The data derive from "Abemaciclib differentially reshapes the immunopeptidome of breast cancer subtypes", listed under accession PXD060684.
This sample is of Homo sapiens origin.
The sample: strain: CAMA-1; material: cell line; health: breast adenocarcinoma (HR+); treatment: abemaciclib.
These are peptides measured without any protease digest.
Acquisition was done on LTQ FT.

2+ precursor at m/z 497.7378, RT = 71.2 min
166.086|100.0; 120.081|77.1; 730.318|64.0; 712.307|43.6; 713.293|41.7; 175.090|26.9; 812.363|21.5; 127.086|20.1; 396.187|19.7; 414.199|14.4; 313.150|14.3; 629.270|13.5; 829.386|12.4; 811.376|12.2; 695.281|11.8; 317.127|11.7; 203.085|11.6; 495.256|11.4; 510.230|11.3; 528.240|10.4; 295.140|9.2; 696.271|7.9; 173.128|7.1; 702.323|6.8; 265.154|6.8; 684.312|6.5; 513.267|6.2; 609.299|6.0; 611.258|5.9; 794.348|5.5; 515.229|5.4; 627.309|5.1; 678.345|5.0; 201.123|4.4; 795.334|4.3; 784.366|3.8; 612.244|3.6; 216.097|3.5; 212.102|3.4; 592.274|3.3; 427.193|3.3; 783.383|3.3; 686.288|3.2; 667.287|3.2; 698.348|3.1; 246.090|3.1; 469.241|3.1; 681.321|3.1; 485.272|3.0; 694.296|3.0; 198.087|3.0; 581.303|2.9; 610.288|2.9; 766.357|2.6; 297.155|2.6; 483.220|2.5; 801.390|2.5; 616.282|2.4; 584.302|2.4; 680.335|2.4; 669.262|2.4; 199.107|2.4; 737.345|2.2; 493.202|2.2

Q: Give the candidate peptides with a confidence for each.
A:
1. AMNPTNTVF | 99%

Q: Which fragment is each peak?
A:
imm F	120.08
y_1	166.09
int TV-CO	173.13
a_2	175.09
int TN-H2O	198.09
int PT	199.11
int TV	201.12
b_2	203.09
int NP	212.10
int TN	216.10
int MN	246.09
y_2	265.15
int NPT-H2O	295.14
int NPT	313.15
b_3	317.13
int PTNT	414.20
int NPTN	427.19
int PTNTV	513.27
b_5	515.23
b_6-H2O	611.26
b_6-NH3	612.24
b_6	629.27
y_6	678.35
a_7	702.32
b_7-H2O	712.31
b_7-NH3	713.29
b_7	730.32
a_8	801.39
b_8-H2O	811.38
b_8-NH3	812.36
b_8	829.39

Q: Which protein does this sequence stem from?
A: Heat shock cognate 71 kDa protein (HSPA8, P11142), residues 60 to 68.

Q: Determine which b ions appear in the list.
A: b2, b3, b5, b6, b7 and b8.

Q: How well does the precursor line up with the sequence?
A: The error is +2.1 ppm relative to the theoretical m/z of 497.7368.

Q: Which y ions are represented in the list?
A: y1, y2 and y6.